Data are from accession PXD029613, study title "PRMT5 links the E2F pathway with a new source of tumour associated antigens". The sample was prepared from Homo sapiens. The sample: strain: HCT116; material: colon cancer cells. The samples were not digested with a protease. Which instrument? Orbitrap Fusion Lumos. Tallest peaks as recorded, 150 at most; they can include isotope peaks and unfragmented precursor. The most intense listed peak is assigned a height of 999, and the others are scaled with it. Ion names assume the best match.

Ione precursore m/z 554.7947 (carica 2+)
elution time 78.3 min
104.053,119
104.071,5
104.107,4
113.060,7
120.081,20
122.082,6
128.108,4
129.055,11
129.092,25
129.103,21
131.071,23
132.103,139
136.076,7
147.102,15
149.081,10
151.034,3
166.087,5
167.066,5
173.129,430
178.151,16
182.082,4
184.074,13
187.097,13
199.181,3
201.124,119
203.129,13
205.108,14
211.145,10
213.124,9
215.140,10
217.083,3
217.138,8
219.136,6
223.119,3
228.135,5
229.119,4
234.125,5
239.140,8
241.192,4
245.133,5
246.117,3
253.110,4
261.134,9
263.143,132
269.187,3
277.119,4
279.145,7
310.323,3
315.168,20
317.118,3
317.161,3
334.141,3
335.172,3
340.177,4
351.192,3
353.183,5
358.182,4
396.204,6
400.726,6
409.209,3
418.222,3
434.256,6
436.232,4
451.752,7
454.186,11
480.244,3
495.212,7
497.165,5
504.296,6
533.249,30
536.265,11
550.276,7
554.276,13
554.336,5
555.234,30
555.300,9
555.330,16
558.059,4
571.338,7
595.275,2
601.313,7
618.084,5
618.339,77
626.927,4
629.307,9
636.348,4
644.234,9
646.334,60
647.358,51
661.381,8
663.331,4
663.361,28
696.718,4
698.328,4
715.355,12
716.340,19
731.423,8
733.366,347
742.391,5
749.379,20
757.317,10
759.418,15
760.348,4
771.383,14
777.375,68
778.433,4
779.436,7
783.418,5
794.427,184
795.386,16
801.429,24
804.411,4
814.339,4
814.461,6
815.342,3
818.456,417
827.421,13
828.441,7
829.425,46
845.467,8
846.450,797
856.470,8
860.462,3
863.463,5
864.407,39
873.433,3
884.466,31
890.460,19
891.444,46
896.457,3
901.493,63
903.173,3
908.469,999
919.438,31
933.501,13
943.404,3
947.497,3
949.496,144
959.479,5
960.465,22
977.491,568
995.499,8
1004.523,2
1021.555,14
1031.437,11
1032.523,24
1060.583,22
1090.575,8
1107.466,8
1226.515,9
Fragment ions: 132.103 [y1] | 263.143 [y2] | 647.358 [y5] | 794.427 [y6] | 908.469 [y7] | 1021.555 [y8] | 201.124 [b2] | 315.168 [b3] | 618.339 [b5] | 733.366 [b6] | 846.450 [b7] | 977.491 [b8] | 245.133 [y2-H2O] | 890.460 [y7-H2O] | 891.444 [y7-NH3] | 1004.523 [y8-NH3] | 601.313 [b5-NH3] | 715.355 [b6-H2O] | 716.340 [b6-NH3] | 358.182 [b6-H2O++] | 828.441 [b7-H2O] | 829.425 [b7-NH3] | 959.479 [b8-H2O] | 960.465 [b8-NH3] | 480.244 [b8-H2O++] | 173.129 [a2] | 818.456 [a7] | 949.496 [a8] | 228.135 [int. LN] | 229.119 [int. DI] | 418.222 [int. NFR] | 533.249 [int. NFRD] | 104.053 [immonium M] | 120.081 [immonium F]
Call: SLNFRDIML
How sure: 0.99
Theoretical neutral mass: 1107.5747 Da | Protein: Fatty acid synthase (FASN, P49327) | Order not shown by the fragments: none